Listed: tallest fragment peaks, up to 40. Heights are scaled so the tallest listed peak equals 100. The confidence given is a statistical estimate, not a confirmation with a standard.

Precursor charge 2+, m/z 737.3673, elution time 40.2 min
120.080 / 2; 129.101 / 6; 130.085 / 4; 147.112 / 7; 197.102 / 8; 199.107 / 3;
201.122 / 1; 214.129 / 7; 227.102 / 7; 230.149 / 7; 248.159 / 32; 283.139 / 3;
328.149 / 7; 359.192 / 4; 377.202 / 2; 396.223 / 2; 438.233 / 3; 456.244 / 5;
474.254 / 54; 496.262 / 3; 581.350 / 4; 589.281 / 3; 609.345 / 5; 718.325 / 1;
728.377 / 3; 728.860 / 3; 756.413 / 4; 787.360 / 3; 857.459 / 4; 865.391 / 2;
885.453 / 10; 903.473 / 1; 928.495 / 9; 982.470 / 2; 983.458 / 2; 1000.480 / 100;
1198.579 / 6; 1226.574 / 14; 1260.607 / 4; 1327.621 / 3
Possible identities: {"GRPANIFEDPETK": "99%"}
Modified residues: none
Elemental formula: C64H100N18O22
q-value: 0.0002
Protein match: H(2)/formate:CoB-CoM heterodisulfide,ferredoxin reductase subunit A (hdrA, Q6LWL2)
Residues: 455-467
Organism: Methanococcus maripaludis
Neutral mass: 1472.720 Da
Order not shown by the fragments: G1-R2, P3-N5
Annotation:
120.080,F immonium
129.101,y1-H2O
130.085,y1-NH3
147.112,y1
197.102,b2-NH3
199.107,int PE-CO
214.129,b2
227.102,int PE
230.149,y2-H2O
248.159,y2
283.139,int PAN
328.149,int PET
359.192,y3-H2O
377.202,y3
396.223,int PANI
456.244,y4-H2O
474.254,y4
496.262,b5
581.350,a6
589.281,y5
609.345,b6
718.325,y6
728.860,precursor-NH3++
756.413,b7
857.459,a8
865.391,y7
885.453,b8
982.470,b9-H2O
983.458,b9-NH3
1000.480,b9
1198.579,a11
1226.574,b11
1260.607,y11
1327.621,b12

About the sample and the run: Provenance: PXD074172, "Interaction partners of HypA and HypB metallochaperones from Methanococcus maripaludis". This one is from Methanococcus maripaludis. Conditions of this sample: material: Strep-Tactin affinity-purified protein complexes. Enzymatic digestion was performed using trypsin. Which instrument? Orbitrap Fusion Lumos.